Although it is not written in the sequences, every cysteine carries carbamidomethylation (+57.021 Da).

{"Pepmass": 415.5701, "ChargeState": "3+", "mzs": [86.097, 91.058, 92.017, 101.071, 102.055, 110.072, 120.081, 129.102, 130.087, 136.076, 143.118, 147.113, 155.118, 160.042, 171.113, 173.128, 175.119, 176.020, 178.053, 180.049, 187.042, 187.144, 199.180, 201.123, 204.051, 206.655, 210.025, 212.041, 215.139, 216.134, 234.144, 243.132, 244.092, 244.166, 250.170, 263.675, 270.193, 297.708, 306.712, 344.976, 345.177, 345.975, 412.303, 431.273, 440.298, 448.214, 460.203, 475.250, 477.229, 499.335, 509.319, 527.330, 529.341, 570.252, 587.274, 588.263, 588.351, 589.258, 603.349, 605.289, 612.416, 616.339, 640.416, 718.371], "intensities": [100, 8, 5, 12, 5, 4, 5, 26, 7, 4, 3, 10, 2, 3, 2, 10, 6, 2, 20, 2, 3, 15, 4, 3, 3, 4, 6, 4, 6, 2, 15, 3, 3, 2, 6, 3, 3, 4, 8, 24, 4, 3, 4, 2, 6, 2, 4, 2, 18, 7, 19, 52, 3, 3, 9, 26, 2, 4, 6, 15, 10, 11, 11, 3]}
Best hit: LRGLSIQNESK [almost certain]
PTMs: none
Calculated mass: 1243.6884 Da
Matched intensity: 67%
Precursor neutral mass: 1243.688 Da
Residues the ladder does not order: L1-R2, G3-L4, N8-E9
Ion assignments:
| m/z | ion |
|---|---|
| 147.113 | y1 |
| 234.144 | y2 |
| 477.229 | y4 |
| 605.289 | y5 |
| 718.371 | y6 |
| 270.193 | b2 |
| 440.298 | b4 |
| 527.330 | b5 |
| 640.416 | b6 |
| 129.102 | y1-H2O |
| 130.087 | y1-NH3 |
| 216.134 | y2-H2O |
| 345.177 | y3-H2O |
| 460.203 | y4-NH3 |
| 587.274 | y5-H2O |
| 588.263 | y5-NH3 |
| 509.319 | b5-H2O |
| 412.303 | a4 |
| 499.335 | a5 |
| 612.416 | a6 |
| 143.118 | int. GL-CO |
| 171.113 | int. GL |
| 173.128 | int. LS-CO |
| 201.123 | int. LS |
| 244.092 | int. NE |
| 86.097 | imm. L/I |
| 101.071 | imm. Q |
| 102.055 | imm. E |

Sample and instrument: Sample source (organism): Arabidopsis thaliana. The peptides come from proteins digested with trypsin.